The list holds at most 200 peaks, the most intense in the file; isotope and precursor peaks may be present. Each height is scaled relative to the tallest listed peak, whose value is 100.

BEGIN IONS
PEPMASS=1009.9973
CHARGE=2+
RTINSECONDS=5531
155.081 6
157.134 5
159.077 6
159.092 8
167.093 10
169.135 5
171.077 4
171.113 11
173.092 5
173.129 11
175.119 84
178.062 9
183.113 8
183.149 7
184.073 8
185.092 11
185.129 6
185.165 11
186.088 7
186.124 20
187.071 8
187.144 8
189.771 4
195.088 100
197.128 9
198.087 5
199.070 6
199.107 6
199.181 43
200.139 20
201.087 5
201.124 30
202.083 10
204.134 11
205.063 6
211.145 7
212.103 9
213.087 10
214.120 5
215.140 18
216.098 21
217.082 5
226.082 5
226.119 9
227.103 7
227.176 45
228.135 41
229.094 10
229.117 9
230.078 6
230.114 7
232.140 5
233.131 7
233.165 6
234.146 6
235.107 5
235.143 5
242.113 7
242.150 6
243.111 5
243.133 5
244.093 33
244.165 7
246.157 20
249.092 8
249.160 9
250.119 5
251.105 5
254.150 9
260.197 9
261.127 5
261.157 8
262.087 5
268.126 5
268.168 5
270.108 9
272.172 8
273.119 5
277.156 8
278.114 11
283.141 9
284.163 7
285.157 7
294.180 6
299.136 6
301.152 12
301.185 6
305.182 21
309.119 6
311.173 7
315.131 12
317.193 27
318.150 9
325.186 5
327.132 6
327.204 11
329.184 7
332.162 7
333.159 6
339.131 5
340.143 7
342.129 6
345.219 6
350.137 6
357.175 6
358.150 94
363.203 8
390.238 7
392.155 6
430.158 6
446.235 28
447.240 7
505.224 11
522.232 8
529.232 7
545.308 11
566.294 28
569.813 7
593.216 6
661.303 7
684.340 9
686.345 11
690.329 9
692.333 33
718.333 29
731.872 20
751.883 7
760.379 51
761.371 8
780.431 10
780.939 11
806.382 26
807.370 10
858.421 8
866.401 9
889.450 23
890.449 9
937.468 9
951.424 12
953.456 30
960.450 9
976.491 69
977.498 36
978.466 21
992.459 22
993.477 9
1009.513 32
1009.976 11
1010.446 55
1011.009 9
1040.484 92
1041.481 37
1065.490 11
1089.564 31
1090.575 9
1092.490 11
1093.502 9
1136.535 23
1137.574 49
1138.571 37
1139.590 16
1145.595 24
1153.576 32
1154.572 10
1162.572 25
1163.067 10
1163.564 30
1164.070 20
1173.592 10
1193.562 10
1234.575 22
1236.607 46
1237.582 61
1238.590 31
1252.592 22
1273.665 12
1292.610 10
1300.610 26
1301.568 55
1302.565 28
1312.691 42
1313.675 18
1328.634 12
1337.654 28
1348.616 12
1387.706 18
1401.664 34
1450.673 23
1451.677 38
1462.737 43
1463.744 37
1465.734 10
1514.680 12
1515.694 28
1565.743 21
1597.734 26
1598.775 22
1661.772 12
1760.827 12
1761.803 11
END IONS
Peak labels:
y9: 1040.484
y1: 175.119
y9-CH4SO: 976.491
y11-CH4SO: 1236.607
b2: 227.176
a2: 199.181
y9 iso1: 1041.481
y9-CH4SO iso1: 977.498
y12: 1401.664
y6: 692.333
y10: 1153.576
y10-CH4SO: 1089.564
y8: 953.456
y12-CH4SO: 1337.654
y4: 446.235
y13: 1515.694
y3: 317.193
y11: 1300.610
y7: 806.382
y10-NH3: 1136.535
y8-CH4SO: 889.450
y14-CH4SO: 1565.743
y2: 246.157
y5: 545.308
y10 iso1: 1154.572
y10-CH4SO iso1: 1090.575
y8-CH4SO iso1: 890.449
b7: 866.401
b3: 390.238
y4 iso1: 447.240
int(YNN): 392.155
Call: ILYNNTM(ox)ISFNM(ox)VEAAR
P(correct): 99%
Formula: C87H139N23O28S2; Monoisotopic mass: 2017.9601 Da; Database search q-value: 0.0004; Neutral mass: 2017.980 Da; Order not fixed by the main ion series: none

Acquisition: Protease used: trypsin. MS/MS acquired on Q Exactive.